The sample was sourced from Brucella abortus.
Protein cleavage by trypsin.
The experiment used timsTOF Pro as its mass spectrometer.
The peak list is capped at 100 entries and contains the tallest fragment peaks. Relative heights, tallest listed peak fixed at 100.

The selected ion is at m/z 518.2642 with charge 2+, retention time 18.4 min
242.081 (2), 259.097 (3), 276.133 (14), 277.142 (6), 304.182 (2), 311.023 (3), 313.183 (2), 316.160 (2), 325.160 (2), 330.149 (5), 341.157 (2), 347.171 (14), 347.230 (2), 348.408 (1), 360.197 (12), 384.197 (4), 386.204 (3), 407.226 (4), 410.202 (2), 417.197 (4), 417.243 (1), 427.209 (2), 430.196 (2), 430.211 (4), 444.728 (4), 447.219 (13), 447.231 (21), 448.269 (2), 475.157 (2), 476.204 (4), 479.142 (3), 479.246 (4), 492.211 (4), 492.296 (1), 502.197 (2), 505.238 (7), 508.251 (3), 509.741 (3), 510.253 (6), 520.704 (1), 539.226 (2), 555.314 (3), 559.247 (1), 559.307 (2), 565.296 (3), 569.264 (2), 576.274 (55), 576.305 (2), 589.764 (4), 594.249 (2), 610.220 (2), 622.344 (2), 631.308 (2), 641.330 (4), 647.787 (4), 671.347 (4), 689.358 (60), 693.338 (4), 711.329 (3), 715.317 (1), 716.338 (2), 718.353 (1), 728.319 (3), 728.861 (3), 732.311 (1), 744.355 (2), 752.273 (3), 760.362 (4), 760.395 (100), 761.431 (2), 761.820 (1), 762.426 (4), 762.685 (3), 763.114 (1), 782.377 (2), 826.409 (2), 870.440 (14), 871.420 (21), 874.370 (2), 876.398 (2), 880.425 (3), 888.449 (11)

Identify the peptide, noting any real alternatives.
- FQALESGGRA (confident)

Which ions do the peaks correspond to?
b2 (276.133) | b3-NH3 (330.149) | b3 (347.171) | y4 (360.197) | y5-NH3 (430.211) | y9²⁺ (444.728) | y5 (447.231) | y6-NH3 (559.247) | y6 (576.274) | y7-H2O (671.347) | y7 (689.358) | y8 (760.395) | y9-H2O (870.440) | y9-NH3 (871.420) | y9 (888.449)

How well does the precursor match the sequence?
A theoretical m/z of 518.2645 puts the error at -0.6 ppm.